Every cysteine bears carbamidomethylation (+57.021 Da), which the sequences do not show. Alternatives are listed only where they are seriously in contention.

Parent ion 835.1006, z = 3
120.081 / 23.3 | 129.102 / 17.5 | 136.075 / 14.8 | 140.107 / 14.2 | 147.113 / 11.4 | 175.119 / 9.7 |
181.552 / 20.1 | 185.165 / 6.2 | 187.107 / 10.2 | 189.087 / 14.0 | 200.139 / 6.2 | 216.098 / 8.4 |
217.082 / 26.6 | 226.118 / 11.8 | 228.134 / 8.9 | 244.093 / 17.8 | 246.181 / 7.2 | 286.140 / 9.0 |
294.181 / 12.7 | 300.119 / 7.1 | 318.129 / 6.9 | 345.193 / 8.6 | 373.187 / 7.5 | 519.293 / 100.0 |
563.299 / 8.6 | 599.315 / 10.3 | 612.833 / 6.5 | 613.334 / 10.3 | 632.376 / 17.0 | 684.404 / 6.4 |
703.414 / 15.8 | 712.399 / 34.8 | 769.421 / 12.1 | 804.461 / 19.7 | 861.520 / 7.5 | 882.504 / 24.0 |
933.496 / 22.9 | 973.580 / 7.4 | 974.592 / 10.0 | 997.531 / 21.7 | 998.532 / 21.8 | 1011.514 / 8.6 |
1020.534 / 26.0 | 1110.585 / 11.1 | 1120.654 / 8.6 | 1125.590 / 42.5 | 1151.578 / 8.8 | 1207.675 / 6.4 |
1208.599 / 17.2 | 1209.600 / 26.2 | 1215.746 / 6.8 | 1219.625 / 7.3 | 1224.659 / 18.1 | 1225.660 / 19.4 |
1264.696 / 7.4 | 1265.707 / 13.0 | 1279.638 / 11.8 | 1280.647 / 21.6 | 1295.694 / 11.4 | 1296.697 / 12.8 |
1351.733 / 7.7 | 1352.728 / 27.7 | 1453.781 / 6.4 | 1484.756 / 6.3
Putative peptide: DVDRIIGLDQVAGMSETALPGAFK (high, 99%)
Modified residues: none; Elemental formula: C109H179N29O36S; Calculated monoisotopic mass: 2502.2788 Da; Mass error: +0.5 ppm; Share of listed intensity explained: 74%; Bonds covered: 17 of 23; Measured neutral mass: 2502.280 Da; Residues the ladder does not order: D1-I5, P20-A22
Interpreted peaks: y5 at 519.293; b10 at 1125.590; b6 at 712.399; b13 at 1352.728; int. SE at 217.082; y10 at 1020.534; b8 at 882.504; imm F at 120.081; y9 at 933.496; b9 iso1 at 998.532; b9 at 997.531; y8 at 804.461; b11 iso1 at 1225.660; b11 at 1224.659; int. DQ at 244.093; y1-H2O at 129.102; y12 at 1208.599; y6 at 632.376; y7 at 703.414; int. SE-CO at 189.087; b12 iso1 at 1296.697; y2 at 294.181; b7 at 769.421; y13 at 1279.638; int. PGA at 226.118; y1 at 147.113; b12 at 1295.694; b5 at 599.315; a2 at 187.107; int. GLD at 286.140; int. QV at 228.134; y11 at 1151.578; b10²⁺ at 563.299; int. DQ-CO at 216.098; int. PGAF at 373.187; int. SET-H2O at 300.119; int. SET at 318.129; b11²⁺ at 612.833; a6 at 684.404; int. QV-CO at 200.139

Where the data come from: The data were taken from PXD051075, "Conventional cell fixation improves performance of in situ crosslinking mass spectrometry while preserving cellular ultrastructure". Species listed for the study: Escherichia coli and Homo sapiens. Conditions of this sample: strain: A549; material: cells; treatment: no fixation; dose: 1 mM labeling reagent; time: 30 min labeling; medium: Ham's F-12K with 10% FBS. The digestion used trypsin. Instrument and fragmentation method: Orbitrap Eclipse, HCD.